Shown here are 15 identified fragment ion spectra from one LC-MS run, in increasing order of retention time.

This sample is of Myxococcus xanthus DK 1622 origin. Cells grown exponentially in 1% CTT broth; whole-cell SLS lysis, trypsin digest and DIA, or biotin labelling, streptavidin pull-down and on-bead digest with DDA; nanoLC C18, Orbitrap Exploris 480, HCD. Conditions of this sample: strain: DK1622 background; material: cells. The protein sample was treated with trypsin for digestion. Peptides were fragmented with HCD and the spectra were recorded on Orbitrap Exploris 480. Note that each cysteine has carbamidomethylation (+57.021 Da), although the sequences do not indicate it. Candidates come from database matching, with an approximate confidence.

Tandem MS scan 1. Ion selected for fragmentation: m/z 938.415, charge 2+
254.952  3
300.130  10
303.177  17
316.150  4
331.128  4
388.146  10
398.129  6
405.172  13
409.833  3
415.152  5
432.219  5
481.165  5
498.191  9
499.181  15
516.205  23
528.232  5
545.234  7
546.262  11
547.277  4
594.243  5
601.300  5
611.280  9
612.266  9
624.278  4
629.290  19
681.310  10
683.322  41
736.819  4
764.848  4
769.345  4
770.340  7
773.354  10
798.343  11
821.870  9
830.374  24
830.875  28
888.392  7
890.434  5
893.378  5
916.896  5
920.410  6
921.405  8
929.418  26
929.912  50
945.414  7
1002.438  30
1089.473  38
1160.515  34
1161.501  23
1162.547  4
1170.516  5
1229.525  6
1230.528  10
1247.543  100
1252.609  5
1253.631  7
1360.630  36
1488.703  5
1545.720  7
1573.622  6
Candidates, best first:
#1 TDNGQISASGFDHNEQR (confident)
Chemical formula: C75H114N26O31; Organism: Myxococcus xanthus
Explained peaks:
| m/z | ion |
|---|---|
| 303.177 | y2 |
| 432.219 | y3 |
| 546.262 | y4 |
| 683.322 | y5 |
| 798.343 | y6 |
| 945.414 | y7 |
| 1002.438 | y8 |
| 1089.473 | y9 |
| 545.234 | y9^2 |
| 1160.515 | y10 |
| 1247.543 | y11 |
| 624.278 | y11^2 |
| 1360.630 | y12 |
| 1488.703 | y13 |
| 1545.720 | y14 |
| 773.354 | y14^2 |
| 830.374 | y15^2 |
| 331.128 | b3 |
| 388.146 | b4 |
| 516.205 | b5 |
| 629.290 | b6 |
| 1573.622 | b15 |
| 1229.525 | y11-H2O |
| 1230.528 | y11-NH3 |
| 764.848 | y14-NH3^2 |
| 821.870 | y15-NH3^2 |
| 498.191 | b5-H2O |
| 499.181 | b5-NH3 |
| 611.280 | b6-H2O |
| 612.266 | b6-NH3 |
| 769.345 | b8-H2O |
| 770.340 | b8-NH3 |
| 929.418 | p-H2O^2 |
| 929.912 | p-NH3^2 |
| 300.130 | NGQ internal |
| 830.875 | y15^2 isotope |

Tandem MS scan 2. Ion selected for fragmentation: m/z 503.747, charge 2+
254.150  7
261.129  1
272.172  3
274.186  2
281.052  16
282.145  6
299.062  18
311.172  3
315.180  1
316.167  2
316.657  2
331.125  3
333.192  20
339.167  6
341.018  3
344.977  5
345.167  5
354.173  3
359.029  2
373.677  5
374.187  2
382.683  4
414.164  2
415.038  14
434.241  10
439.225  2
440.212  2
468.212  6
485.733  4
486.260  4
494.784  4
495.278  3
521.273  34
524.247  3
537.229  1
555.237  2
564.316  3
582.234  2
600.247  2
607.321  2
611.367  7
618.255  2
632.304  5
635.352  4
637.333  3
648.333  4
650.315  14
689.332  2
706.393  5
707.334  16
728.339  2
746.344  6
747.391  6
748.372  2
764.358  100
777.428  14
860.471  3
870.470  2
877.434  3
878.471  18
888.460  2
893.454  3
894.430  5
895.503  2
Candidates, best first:
#1 ELGGESTWK (confident)
Chemical formula: C44H67N11O16; Organism: Myxococcus xanthus
Explained peaks:
| m/z | ion |
|---|---|
| 333.192 | y2 |
| 434.241 | y3 |
| 521.273 | y4 |
| 650.315 | y5 |
| 707.334 | y6 |
| 354.173 | y6^2 |
| 764.358 | y7 |
| 382.683 | y7^2 |
| 877.434 | y8 |
| 439.225 | y8^2 |
| 315.180 | y2-H2O |
| 316.167 | y2-NH3 |
| 632.304 | y5-H2O |
| 316.657 | y5-H2O^2 |
| 689.332 | y6-H2O |
| 345.167 | y6-H2O^2 |
| 746.344 | y7-H2O |
| 373.677 | y7-H2O^2 |
| 282.145 | b3-H2O |
| 339.167 | b4-H2O |
| 468.212 | b5-H2O |
| 555.237 | b6-H2O |
| 331.125 | GGES internal |

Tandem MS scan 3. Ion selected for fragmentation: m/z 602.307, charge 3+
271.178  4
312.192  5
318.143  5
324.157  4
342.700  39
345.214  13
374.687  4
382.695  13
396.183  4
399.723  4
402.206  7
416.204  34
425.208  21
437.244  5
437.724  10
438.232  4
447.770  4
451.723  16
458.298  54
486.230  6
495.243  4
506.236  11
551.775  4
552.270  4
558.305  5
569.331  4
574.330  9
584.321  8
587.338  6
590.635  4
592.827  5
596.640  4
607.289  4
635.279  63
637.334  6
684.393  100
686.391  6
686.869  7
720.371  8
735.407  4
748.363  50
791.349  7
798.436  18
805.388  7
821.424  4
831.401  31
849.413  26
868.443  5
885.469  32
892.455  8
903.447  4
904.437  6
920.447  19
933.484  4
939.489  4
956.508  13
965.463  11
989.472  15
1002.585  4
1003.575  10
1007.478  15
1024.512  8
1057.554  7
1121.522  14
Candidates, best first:
#1 REGYELTASNPEPITK (confident)
Chemical formula: C78H125N21O28; Organism: Myxococcus xanthus
Explained peaks:
| m/z | ion |
|---|---|
| 458.298 | y4 |
| 587.338 | y5 |
| 684.393 | y6 |
| 342.700 | y6^2 |
| 798.436 | y7 |
| 399.723 | y7^2 |
| 885.469 | y8 |
| 956.508 | y9 |
| 1057.554 | y10 |
| 506.236 | b4 |
| 635.279 | b5 |
| 318.143 | b5^2 |
| 748.363 | b6 |
| 374.687 | b6^2 |
| 849.413 | b7 |
| 425.208 | b7^2 |
| 920.447 | b8 |
| 1007.478 | b9 |
| 1121.522 | b10 |
| 569.331 | y5-H2O |
| 868.443 | y8-NH3 |
| 831.401 | b7-H2O |
| 416.204 | b7-H2O^2 |
| 451.723 | b8-H2O^2 |
| 989.472 | b9-H2O |
| 495.243 | b9-H2O^2 |
| 607.289 | a5 |
| 720.371 | a6 |
| 892.455 | a8 |
| 312.192 | PIT internal |
| 324.157 | PEP internal |

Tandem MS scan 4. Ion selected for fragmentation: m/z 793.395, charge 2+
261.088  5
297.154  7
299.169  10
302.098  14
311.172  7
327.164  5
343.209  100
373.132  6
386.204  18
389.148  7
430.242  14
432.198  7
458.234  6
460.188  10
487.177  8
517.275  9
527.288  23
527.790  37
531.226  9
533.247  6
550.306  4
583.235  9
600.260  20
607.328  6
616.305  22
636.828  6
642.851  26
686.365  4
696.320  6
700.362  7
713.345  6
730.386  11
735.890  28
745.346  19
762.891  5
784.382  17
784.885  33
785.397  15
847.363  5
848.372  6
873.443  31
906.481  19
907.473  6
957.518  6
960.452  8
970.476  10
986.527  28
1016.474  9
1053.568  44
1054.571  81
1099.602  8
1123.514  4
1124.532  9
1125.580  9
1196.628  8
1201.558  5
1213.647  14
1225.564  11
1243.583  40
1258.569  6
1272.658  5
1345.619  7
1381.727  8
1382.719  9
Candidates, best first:
#1 DADANLLKEGTDPAR (confident)
Chemical formula: C65H108N20O26; Organism: Myxococcus xanthus
Explained peaks:
| m/z | ion |
|---|---|
| 343.209 | y3 |
| 458.234 | y4 |
| 616.305 | y6 |
| 745.346 | y7 |
| 873.443 | y8 |
| 986.527 | y9 |
| 1099.602 | y10 |
| 550.306 | y10^2 |
| 1213.647 | y11 |
| 607.328 | y11^2 |
| 642.851 | y12^2 |
| 700.362 | y13^2 |
| 735.890 | y14^2 |
| 302.098 | b3 |
| 373.132 | b4 |
| 487.177 | b5 |
| 600.260 | b6 |
| 713.345 | b7 |
| 970.476 | b9 |
| 1243.583 | b12 |
| 1196.628 | y11-NH3 |
| 1381.727 | y13-H2O |
| 583.235 | b6-NH3 |
| 696.320 | b7-NH3 |
| 1225.564 | b12-H2O |
| 784.382 | p-H2O^2 |
| 784.885 | p-NH3^2 |
| 299.169 | ANL internal |
| 1382.719 | y13-H2O isotope |

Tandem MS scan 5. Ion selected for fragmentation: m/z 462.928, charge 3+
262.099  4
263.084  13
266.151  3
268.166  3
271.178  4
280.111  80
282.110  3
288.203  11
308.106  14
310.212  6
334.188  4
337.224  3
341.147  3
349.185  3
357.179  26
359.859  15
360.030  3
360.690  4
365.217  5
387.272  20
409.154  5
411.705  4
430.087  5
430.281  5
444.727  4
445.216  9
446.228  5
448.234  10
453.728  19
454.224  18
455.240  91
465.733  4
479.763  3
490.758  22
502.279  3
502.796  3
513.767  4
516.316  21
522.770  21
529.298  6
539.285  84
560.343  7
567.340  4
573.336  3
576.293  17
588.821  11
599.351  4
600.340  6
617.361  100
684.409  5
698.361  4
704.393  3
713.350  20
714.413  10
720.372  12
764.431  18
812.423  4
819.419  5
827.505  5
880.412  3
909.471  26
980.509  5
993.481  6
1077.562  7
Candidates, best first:
#1 LPVPAPVHQAAMR (confident)
Chemical formula: C62H103N19O15S; Organism: Myxococcus xanthus
Explained peaks:
| m/z | ion |
|---|---|
| 448.234 | y4 |
| 576.293 | y5 |
| 713.350 | y6 |
| 357.179 | y6^2 |
| 812.423 | y7 |
| 909.471 | y8 |
| 455.240 | y8^2 |
| 980.509 | y9 |
| 490.758 | y9^2 |
| 1077.562 | y10 |
| 539.285 | y10^2 |
| 359.859 | y10^3 |
| 588.821 | y11^2 |
| 310.212 | b3 |
| 266.151 | PAP internal |
| 268.166 | VPA internal |
| 334.188 | PVH internal |
| 365.217 | PVPA internal |
| 502.279 | PAPVH internal |

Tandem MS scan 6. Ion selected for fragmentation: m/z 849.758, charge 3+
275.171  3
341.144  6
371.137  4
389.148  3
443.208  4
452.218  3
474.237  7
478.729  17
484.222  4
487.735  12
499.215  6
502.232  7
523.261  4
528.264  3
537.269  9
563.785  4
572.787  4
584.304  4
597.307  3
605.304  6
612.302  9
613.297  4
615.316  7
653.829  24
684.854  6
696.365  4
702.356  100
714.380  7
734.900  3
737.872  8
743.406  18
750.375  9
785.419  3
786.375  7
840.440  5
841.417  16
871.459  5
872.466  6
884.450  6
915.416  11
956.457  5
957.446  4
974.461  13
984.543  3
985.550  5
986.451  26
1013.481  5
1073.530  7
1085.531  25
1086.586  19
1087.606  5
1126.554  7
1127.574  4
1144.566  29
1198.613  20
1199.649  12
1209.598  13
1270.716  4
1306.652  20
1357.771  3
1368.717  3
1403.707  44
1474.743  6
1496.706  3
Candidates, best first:
#1 MEKTPATGSAVAPPPVEYGTDSITK (probable)
Chemical formula: C111H179N27O39S; Organism: Myxococcus xanthus
Explained peaks:
| m/z | ion |
|---|---|
| 1013.481 | y9 |
| 1209.598 | y11 |
| 605.304 | y11^2 |
| 1306.652 | y12 |
| 653.829 | y12^2 |
| 1403.707 | y13 |
| 702.356 | y13^2 |
| 1474.743 | y14 |
| 737.872 | y14^2 |
| 452.218 | b9^2 |
| 974.461 | b10 |
| 487.735 | b10^2 |
| 1073.530 | b11 |
| 537.269 | b11^2 |
| 1144.566 | b12 |
| 572.787 | b12^2 |
| 443.208 | b9-H2O^2 |
| 956.457 | b10-H2O |
| 478.729 | b10-H2O^2 |
| 528.264 | b11-H2O^2 |
| 1126.554 | b12-H2O |
| 563.785 | b12-H2O^2 |
| 612.302 | b13-H2O^2 |

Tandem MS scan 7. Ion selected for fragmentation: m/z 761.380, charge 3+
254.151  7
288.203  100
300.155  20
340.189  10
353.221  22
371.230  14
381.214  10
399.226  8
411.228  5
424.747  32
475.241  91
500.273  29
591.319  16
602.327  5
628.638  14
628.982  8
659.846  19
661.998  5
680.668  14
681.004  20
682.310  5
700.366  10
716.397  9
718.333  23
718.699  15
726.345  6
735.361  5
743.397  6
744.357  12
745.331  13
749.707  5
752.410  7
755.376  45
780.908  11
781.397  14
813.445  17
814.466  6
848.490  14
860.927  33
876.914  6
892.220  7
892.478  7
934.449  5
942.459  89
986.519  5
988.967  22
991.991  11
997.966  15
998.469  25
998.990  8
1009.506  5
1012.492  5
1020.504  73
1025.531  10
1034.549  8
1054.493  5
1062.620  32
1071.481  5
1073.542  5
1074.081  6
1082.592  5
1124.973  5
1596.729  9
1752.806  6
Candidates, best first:
#1 ELGVYCEIHRPDLPAEDIR (confident)
Chemical formula: C99H156N28O32S; Organism: Myxococcus xanthus
Explained peaks:
| m/z | ion |
|---|---|
| 288.203 | y2 |
| 700.366 | y6 |
| 813.445 | y7 |
| 1025.531 | y9 |
| 591.319 | y10^2 |
| 659.846 | y11^2 |
| 716.397 | y12^2 |
| 780.908 | y13^2 |
| 860.927 | y14^2 |
| 942.459 | y15^2 |
| 991.991 | y16^2 |
| 1020.504 | y17^2 |
| 680.668 | y17^3 |
| 300.155 | b3 |
| 399.226 | b4 |
| 997.966 | b17^2 |
| 1054.493 | b18^2 |
| 381.214 | b4-H2O |
| 726.345 | b12-H2O^2 |
| 988.967 | b17-H2O^2 |
| 371.230 | a4 |
| 755.376 | p-H2O^3 |
| 411.228 | LPAE internal |
| 681.004 | y17^3 isotope |
| 998.469 | b17^2 isotope |

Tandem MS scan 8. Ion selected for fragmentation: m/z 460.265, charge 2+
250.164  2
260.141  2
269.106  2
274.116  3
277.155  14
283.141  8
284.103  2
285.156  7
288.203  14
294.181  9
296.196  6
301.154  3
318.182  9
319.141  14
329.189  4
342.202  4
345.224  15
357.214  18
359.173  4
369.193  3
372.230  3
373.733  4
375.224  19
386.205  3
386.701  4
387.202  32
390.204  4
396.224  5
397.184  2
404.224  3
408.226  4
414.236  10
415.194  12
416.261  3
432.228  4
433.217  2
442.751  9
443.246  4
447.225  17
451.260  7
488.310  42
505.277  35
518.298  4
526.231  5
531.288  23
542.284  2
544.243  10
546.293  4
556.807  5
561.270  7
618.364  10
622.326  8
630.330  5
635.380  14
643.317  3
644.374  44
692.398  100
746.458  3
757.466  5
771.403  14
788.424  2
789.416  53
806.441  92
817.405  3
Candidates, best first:
#1 LNGFLEVK (confident)
Chemical formula: C43H70N10O12; Organism: Myxococcus xanthus
Explained peaks:
| m/z | ion |
|---|---|
| 375.224 | y3 |
| 488.310 | y4 |
| 635.380 | y5 |
| 692.398 | y6 |
| 806.441 | y7 |
| 285.156 | b3 |
| 432.228 | b4 |
| 357.214 | y3-H2O |
| 788.424 | y7-H2O |
| 789.416 | y7-NH3 |
| 415.194 | b4-NH3 |
| 451.260 | p-H2O^2 |
| 318.182 | GFL internal |
| 319.141 | NGF internal |
| 342.202 | LEV internal |
| 390.204 | FLE internal |
| 447.225 | GFLE internal |
Likely interfering peptide: M[Oxidation]LTVGDKIPNFK, 3+, precursor 460.25. Ions: y2 294.181, y3 408.226, y4 505.277, y5 618.364, y6 746.458

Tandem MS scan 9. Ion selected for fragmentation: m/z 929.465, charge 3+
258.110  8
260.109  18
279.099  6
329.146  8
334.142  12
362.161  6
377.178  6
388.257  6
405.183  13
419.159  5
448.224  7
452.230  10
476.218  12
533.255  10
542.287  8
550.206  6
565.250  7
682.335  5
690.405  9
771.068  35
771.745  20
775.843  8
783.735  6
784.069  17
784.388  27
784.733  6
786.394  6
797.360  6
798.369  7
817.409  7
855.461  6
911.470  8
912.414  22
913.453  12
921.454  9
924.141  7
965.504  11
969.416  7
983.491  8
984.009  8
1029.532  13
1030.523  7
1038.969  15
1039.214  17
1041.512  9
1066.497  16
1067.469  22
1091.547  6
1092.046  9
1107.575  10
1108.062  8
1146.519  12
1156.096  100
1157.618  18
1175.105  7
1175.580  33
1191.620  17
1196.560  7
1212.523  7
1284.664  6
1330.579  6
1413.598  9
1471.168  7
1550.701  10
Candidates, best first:
#1 FADAAPGVQGQGRPGALSEASEPLFGTR (probable)
Chemical formula: C121H188N36O40; Organism: Myxococcus xanthus
Explained peaks:
| m/z | ion |
|---|---|
| 690.405 | y6 |
| 965.504 | y19^2 |
| 1029.532 | y20^2 |
| 1107.575 | y22^2 |
| 1156.096 | y23^2 |
| 1191.620 | y24^2 |
| 1284.664 | y26^2 |
| 334.142 | b3 |
| 405.183 | b4 |
| 476.218 | b5 |
| 1175.580 | y11-H2O |
| 448.224 | a5 |
| 258.110 | ADA internal |
| 329.146 | ADAA internal |

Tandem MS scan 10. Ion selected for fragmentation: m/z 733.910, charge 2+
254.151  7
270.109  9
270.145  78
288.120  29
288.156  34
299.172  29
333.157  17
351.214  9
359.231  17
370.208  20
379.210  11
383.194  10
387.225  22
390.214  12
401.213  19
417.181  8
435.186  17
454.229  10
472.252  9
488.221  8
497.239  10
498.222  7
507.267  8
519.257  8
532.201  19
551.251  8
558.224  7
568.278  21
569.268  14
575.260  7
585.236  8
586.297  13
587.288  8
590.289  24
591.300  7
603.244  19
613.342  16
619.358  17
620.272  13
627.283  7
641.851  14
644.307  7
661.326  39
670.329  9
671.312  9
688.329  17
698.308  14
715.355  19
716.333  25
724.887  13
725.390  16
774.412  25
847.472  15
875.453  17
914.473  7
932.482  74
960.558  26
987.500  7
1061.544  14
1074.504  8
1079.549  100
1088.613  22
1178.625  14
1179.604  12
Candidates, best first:
#1 ALGHQLDLPYLAR (probable)
Chemical formula: C67H107N19O18; Organism: Myxococcus xanthus
Explained peaks:
| m/z | ion |
|---|---|
| 619.358 | y5 |
| 847.472 | y7 |
| 960.558 | y8 |
| 1088.613 | y9 |
| 613.342 | y10^2 |
| 641.851 | y11^2 |
| 379.210 | b4 |
| 507.267 | b5 |
| 351.214 | a4 |
| 725.390 | p-NH3^2 |

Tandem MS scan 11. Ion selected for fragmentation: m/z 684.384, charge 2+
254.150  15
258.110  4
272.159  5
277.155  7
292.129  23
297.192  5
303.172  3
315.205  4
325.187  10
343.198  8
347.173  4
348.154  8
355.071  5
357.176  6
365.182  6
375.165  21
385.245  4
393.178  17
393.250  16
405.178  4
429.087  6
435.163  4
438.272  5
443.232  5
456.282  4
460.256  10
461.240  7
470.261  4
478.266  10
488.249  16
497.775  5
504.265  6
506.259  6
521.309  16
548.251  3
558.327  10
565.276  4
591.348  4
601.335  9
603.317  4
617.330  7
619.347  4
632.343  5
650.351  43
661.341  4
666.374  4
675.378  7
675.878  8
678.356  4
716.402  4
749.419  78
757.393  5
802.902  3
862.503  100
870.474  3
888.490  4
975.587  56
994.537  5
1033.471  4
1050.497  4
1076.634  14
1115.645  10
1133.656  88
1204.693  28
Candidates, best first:
#1 YAGTLLVEQFVK (confident)
Chemical formula: C65H102N14O18; Organism: Myxococcus xanthus
Explained peaks:
| m/z | ion |
|---|---|
| 393.250 | y3 |
| 521.309 | y4 |
| 650.351 | y5 |
| 749.419 | y6 |
| 862.503 | y7 |
| 975.587 | y8 |
| 1076.634 | y9 |
| 1133.656 | y10 |
| 1204.693 | y11 |
| 292.129 | b3 |
| 393.178 | b4 |
| 506.259 | b5 |
| 619.347 | b6 |
| 632.343 | y5-H2O |
| 1115.645 | y10-H2O |
| 558.327 | y10-H2O^2 |
| 375.165 | b4-H2O |
| 488.249 | b5-H2O |
| 601.335 | b6-H2O |
| 365.182 | a4 |
| 478.266 | a5 |
| 591.348 | a6 |
| 675.378 | p-H2O^2 |
| 254.150 | GTL-H2O internal |
| 258.110 | EQ internal |
| 272.159 | GTL internal |
| 343.198 | AGTL internal |
| 357.176 | VEQ internal |
| 385.245 | GTLL internal |
| 405.178 | EQF internal |
| 470.261 | LVEQ internal |
| 675.878 | p-H2O^2 isotope |

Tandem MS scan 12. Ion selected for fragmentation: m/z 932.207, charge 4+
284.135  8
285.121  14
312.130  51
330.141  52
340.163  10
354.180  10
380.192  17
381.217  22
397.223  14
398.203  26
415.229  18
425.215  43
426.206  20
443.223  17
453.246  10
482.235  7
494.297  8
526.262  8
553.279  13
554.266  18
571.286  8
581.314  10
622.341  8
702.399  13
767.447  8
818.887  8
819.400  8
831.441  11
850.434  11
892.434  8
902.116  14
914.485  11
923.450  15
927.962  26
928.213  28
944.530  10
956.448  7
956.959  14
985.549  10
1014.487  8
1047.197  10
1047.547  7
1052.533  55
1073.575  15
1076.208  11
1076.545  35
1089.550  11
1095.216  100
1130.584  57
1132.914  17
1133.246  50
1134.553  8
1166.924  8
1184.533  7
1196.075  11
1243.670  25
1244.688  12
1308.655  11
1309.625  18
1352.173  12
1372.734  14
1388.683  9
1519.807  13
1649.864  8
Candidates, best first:
#1 GGNTIGAPQNLSPKPEQQEMEFEIGEIEHAIYAK (confident)
Chemical formula: C163H253N43O55S; Organism: Myxococcus xanthus
Explained peaks:
| m/z | ion |
|---|---|
| 381.217 | y3 |
| 494.297 | y4 |
| 702.399 | y6 |
| 831.441 | y7 |
| 944.530 | y8 |
| 1073.575 | y9 |
| 1130.584 | y10 |
| 1243.670 | y11 |
| 622.341 | y11^2 |
| 415.229 | y11^3 |
| 1372.734 | y12 |
| 1519.807 | y13 |
| 1196.075 | y20^2 |
| 1308.655 | y22^2 |
| 1352.173 | y23^2 |
| 1052.533 | y27^3 |
| 1076.208 | y28^3 |
| 1095.216 | y29^3 |
| 1132.914 | y30^3 |
| 330.141 | b4 |
| 443.223 | b5 |
| 571.286 | b7 |
| 312.130 | b4-H2O |
| 425.215 | b5-H2O |
| 426.206 | b5-NH3 |
| 482.235 | b6-H2O |
| 553.279 | b7-H2O |
| 554.266 | b7-NH3 |
| 892.434 | b10-H2O |
| 927.962 | p-NH3^4 |
| 340.163 | PQN internal |
| 354.180 | GAPQ internal |
| 453.246 | PQNL internal |
| 928.213 | p-NH3^4 isotope |
| 1076.545 | y28^3 isotope |
| 1133.246 | y30^3 isotope |

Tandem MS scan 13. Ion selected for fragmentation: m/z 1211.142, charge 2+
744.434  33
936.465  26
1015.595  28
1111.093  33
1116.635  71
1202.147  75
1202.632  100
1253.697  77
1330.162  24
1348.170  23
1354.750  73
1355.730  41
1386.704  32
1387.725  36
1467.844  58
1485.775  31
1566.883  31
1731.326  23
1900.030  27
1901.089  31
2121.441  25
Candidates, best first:
#1 SLSAYGFEVLTHTSALGVSNLVR (probable)
Chemical formula: C108H173N29O34; Organism: Myxococcus xanthus
Explained peaks:
| m/z | ion |
|---|---|
| 744.434 | y7 |
| 1015.595 | y10 |
| 1116.635 | y11 |
| 1253.697 | y12 |
| 1354.750 | y13 |
| 1467.844 | y14 |
| 1566.883 | y15 |
| 1900.030 | y18 |
| 1111.093 | y21^2 |
| 936.465 | b9-H2O |
| 1202.147 | p-H2O^2 |
| 1202.632 | p-NH3^2 |

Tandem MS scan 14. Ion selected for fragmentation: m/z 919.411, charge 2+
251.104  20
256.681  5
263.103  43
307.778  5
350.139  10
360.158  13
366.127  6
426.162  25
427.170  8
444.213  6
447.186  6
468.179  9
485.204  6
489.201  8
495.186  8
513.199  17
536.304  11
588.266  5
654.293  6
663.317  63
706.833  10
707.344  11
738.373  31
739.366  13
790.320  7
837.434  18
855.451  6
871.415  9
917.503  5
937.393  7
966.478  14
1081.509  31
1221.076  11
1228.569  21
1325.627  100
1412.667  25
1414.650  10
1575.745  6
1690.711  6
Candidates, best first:
#1 FDYSPFDEVSDFLEK (confident)
Chemical formula: C86H116N16O29; Organism: Myxococcus xanthus
Explained peaks:
| m/z | ion |
|---|---|
| 536.304 | y4 |
| 738.373 | y6 |
| 837.434 | y7 |
| 966.478 | y8 |
| 1081.509 | y9 |
| 1228.569 | y10 |
| 1325.627 | y11 |
| 663.317 | y11^2 |
| 1412.667 | y12 |
| 706.833 | y12^2 |
| 1575.745 | y13 |
| 263.103 | b2 |
| 426.162 | b3 |
| 513.199 | b4 |
| 495.186 | b4-H2O |
| 485.204 | a4 |
| 251.104 | YS internal |
| 360.158 | PFD internal |
| 366.127 | DYS internal |
| 447.186 | SPFD internal |
| 489.201 | PFDE internal |
| 588.266 | PFDEV internal |

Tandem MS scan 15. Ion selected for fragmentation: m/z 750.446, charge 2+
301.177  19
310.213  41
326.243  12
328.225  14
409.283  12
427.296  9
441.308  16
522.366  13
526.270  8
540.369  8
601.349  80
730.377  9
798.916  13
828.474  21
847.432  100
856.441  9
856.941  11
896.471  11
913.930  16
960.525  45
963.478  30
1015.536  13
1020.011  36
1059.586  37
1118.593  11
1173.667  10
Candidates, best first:
#1 LTLLVLPEAEVFR (probable)
Chemical formula: C71H118N16O19; Organism: Myxococcus xanthus
Explained peaks:
| m/z | ion |
|---|---|
| 847.432 | y7 |
| 960.525 | y8 |
| 1059.586 | y9 |
| 328.225 | b3 |
| 441.308 | b4 |
| 540.369 | b5 |
| 310.213 | b3-H2O |
| 522.366 | b5-H2O |
| 326.243 | LLV internal |
| 427.296 | TLLV internal |